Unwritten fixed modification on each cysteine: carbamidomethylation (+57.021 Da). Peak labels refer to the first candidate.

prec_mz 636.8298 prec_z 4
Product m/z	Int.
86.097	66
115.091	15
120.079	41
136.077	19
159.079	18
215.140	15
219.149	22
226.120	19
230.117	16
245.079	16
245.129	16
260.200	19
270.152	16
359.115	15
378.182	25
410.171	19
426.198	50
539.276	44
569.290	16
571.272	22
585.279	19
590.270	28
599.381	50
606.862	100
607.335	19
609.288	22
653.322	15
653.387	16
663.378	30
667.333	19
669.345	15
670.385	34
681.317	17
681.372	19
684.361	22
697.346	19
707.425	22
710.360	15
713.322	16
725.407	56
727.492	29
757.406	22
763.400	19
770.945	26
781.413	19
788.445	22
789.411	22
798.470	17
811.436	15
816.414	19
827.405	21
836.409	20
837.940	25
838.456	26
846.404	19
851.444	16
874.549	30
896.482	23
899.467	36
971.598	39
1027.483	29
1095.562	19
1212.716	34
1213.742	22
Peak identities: 599.381 y5, 727.492 y6, 874.549 y7, 971.598 y8, 1212.716 y11, 606.862 y11++, 770.945 y14++, 1095.562 y19++, 159.079 b2, 697.346 b7, 827.405 b8-NH3, 426.198 int(PVND), 86.097 imm L/I, 120.079 imm F
Assignment: ASPVNDIFCQSLPGSPFKPLTLR [0.90]
Formula: C115H182N30O33S
Mass error: -12.0 ppm
Intensity explained: 34%
Cleavages seen: 9 of 22
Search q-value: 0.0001
Organism: Homo sapiens
Measured neutral mass: 2543.290 Da
Residues whose order the peaks leave open: A1-S2, P3-V4, N5-I7, F8-C9, Q10-L12, P13-S15, P19-R23

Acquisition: Source species: Homo sapiens. Shotgun proteome profiling of a human induced pluripotent stem cell line using a long monolithic silica C18 column without prefractionation. Replicate injections were measured to build a protein database; no experimental comparison is designed. Sample conditions: material: induced pluripotent stem cells; strain: 32R1-P32. Cleaved with trypsin. Analysis was carried out on TripleTOF 5600.